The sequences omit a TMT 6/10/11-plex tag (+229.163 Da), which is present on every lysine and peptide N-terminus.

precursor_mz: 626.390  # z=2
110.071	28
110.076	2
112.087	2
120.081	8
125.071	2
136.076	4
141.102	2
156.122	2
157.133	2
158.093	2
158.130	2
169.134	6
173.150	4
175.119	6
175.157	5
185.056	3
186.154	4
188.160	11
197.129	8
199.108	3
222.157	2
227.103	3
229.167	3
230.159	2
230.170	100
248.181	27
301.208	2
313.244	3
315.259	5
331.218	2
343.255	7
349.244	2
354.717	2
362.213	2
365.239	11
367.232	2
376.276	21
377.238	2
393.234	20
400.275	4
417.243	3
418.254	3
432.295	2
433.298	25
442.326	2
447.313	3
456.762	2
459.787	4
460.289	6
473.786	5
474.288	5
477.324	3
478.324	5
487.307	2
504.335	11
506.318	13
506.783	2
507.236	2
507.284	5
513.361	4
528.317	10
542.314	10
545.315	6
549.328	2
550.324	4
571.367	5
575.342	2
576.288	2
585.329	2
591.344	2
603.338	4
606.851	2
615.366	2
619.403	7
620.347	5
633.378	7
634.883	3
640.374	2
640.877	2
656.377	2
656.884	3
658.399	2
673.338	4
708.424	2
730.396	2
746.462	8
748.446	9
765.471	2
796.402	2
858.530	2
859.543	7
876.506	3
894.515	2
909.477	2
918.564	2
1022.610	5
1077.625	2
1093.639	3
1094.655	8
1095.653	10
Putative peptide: IYLEAGK
P(correct): 70%
Alternatives: something else, 30%
Peak identities: 230.170 tag ion | 433.298 y2 | 376.276 y1 | 506.318 b2 | 504.335 y3 | 748.446 b4 | 746.462 y5 | 633.378 y4 | 619.403 b3 | 343.255 b1 | 478.324 a2 | 315.259 a1 | 136.076 immonium Y | 876.506 b6 | 615.366 y4-H2O | 487.307 y3-NH3

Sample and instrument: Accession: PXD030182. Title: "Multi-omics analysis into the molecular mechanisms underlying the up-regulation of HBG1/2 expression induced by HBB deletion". The sample comes from Homo sapiens. Experimental condition: strain: HUDEP2; material: cells; mixed conditions: wild type and HBB knockout. Digest: trypsin. Instrument: LTQ Orbitrap, HCD.